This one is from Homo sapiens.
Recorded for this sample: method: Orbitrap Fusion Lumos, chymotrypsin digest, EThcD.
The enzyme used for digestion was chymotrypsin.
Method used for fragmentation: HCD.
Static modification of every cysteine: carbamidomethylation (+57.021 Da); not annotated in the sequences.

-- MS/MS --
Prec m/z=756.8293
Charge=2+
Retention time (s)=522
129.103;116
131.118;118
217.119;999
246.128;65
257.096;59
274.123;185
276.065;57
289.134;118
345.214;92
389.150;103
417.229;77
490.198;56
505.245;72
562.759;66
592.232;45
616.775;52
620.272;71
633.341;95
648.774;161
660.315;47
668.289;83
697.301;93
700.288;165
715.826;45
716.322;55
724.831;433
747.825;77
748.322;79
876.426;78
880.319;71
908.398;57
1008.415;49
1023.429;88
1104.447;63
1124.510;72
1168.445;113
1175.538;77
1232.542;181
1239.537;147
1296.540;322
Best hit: LCDTM[Oxidation]NEKCKPT
Match confidence: almost certain
Close rivals: n/a
Molecular formula: C59H101N17O23S3
Calculated mass: 1511.6418 Da
Cleavages seen: 10 of 11
Source protein: Uromodulin (UMOD, P07911)
Protein positions: 570-581
Taxon: Homo sapiens
Peptide ends: one end was not made by the enzyme
Annotation: y(2) = 217.119, a(2) = 246.128, b(2) = 274.123, int. CD = 276.065, int. KC = 289.134, y(3) = 345.214, b(3) = 389.150, int. KCK = 417.229, b(4) = 490.198, y(4) = 505.245, y(9)²⁺ = 562.759, y(10)²⁺ = 620.272, y(5) = 633.341, b(10)²⁺ = 648.774, y(11)-CH4SO²⁺ = 668.289, b(11)²⁺ = 697.301, y(11)²⁺ = 700.288, parent-CH4SO²⁺ = 724.831, parent-H2O²⁺ = 747.825, parent-NH3²⁺ = 748.322, y(7) = 876.426, b(7) = 880.319, b(8) = 1008.415, b(9)-CH4SO = 1104.447, y(9) = 1124.510, b(9) = 1168.445, y(10)-CH4SO = 1175.538, b(10)-CH4SO = 1232.542, y(10) = 1239.537, b(10) = 1296.540